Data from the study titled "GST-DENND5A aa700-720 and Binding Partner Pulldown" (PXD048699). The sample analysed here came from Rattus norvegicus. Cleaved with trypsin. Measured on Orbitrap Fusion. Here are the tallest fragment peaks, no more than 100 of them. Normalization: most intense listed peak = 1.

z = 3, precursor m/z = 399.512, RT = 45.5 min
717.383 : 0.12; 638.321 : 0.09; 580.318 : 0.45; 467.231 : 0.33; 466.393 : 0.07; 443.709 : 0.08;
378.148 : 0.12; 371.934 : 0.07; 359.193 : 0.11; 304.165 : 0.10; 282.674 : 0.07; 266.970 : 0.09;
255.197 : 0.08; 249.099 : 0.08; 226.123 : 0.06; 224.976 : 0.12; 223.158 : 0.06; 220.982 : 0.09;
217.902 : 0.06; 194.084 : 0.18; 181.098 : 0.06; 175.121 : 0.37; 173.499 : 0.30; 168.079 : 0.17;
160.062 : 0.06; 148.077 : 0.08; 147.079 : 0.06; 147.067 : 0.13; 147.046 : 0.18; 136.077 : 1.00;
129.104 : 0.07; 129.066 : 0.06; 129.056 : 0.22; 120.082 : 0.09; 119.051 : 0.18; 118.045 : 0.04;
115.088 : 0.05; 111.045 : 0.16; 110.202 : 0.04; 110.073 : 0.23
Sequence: no confident match